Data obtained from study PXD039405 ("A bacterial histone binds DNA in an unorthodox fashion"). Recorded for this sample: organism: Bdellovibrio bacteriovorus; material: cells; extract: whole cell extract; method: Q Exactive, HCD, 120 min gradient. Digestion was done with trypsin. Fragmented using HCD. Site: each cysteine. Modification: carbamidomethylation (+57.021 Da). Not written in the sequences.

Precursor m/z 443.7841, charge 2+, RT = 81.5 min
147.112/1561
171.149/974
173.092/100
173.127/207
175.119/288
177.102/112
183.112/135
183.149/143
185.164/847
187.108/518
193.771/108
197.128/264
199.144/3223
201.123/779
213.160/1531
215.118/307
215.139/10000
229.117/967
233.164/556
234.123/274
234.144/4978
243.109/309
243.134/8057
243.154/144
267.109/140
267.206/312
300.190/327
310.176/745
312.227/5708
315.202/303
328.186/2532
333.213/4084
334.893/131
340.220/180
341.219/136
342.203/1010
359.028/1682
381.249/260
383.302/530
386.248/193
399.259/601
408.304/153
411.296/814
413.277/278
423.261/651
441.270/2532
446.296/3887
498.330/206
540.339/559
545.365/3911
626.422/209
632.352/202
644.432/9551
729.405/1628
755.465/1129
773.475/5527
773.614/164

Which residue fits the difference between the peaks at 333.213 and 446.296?
It works out to 113.083, which fits leucine or isoleucine (L/I) (residue mass 113.084).

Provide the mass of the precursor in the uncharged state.
It comes to 885.554 Da, via (m/z − 1.00728) × 2.

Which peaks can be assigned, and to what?
m/z 147.112: y1
m/z 171.149: int. VV-CO
m/z 185.164: int. VL-CO
m/z 187.108: int. VS
m/z 199.144: int. VV
m/z 201.123: int. EV-CO
m/z 213.160: int. VL
m/z 215.139: a2
m/z 229.117: int. EV
m/z 234.144: y2
m/z 243.134: b2
m/z 300.190: int. LVS
m/z 310.176: int. EVV-H2O
m/z 312.227: int. VVL
m/z 315.202: y3-H2O
m/z 328.186: int. EVV
m/z 333.213: y3
m/z 342.203: b3
m/z 399.259: int. VLVS
m/z 411.296: int. VVLV
m/z 413.277: a4
m/z 423.261: b4-H2O
m/z 441.270: b4
m/z 446.296: y4
m/z 545.365: y5
m/z 626.422: y6-H2O
m/z 644.432: y6
m/z 755.465: y7-H2O
m/z 773.475: y7

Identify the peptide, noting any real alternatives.
IEVVLVSK (prob. 0.99)

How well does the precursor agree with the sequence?
Taking 443.7840 as the calculated m/z, the error equals +0.1 ppm.

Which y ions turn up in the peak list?
y1, y2, y3, y4, y5, y6 and y7.